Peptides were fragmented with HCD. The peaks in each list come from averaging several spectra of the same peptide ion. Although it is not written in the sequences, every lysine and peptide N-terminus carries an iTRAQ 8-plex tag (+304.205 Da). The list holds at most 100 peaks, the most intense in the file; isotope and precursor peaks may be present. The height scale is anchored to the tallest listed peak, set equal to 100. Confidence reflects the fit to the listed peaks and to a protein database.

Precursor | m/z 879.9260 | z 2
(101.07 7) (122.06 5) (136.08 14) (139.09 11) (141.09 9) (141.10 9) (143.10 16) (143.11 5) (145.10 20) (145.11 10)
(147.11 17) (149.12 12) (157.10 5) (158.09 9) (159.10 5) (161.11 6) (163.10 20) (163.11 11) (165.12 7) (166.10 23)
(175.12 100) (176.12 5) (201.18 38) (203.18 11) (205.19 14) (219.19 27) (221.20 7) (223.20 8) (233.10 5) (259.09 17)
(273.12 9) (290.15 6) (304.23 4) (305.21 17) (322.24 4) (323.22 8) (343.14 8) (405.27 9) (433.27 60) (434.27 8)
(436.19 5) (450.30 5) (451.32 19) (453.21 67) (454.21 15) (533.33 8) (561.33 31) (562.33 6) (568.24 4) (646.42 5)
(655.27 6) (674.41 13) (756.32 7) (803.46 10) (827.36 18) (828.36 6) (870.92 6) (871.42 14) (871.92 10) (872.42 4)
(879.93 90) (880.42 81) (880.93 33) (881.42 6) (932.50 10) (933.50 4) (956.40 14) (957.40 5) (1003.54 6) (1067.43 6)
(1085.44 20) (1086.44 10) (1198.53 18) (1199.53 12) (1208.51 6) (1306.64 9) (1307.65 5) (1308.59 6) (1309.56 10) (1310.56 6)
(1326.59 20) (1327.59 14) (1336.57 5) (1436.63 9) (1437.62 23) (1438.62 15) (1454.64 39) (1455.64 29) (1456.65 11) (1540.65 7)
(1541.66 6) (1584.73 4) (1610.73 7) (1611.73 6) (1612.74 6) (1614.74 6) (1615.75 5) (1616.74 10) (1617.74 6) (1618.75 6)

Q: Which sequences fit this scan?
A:
#1 QQIEEATSDYDR (high, 99%)

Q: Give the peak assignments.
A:
y1 175.12
prec++ 879.93
prec++ isotope 880.42
y3 453.21
b1 433.27
prec++ 2nd isotope 880.93
b2 561.33
y11 1326.59
y9 1085.44
y10 1198.53
y7 827.36
intact tag 305.21
EE internal 259.09
y3 isotope 454.21
imm. Y 136.08
y8 956.40
prec-NH3++ 871.42
y11 isotope 1327.59
b3 674.41
y10 isotope 1199.53
y9 isotope 1086.44
b4 803.46
y11-NH3 1309.56
b5 932.50
prec-NH3++ isotope 871.92
y2-NH3 273.12
y1-NH3 158.09
a1 405.27
b9 1306.64
a2 533.33
b1 isotope 434.27
y6 756.32
imm. Q 101.07
y5 655.27
y7 isotope 828.36
y11-NH3 isotope 1310.56
y11-H2O 1308.59
b2 isotope 562.33
y9-H2O 1067.43
b6 1003.54
prec++ 3rd isotope 881.42
prec-H2O++ 870.92
y2 290.15
y8 isotope 957.40
y1 isotope 176.12
b9 isotope 1307.65
a3 646.42
y3-NH3 436.19
y4 568.24
b5 isotope 933.50
b11 1584.73
prec-NH3++ 2nd isotope 872.42

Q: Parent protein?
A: Chaperonin GroEL (groEL, P0A6F5), residues 351 to 362.

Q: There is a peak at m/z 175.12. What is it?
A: Identity of m/z 175.12: y1 - the last residue (R), charge 1+.

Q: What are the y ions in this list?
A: y1, y2, y3, y4, y5, y6, y7, y8, y9, y10 and y11.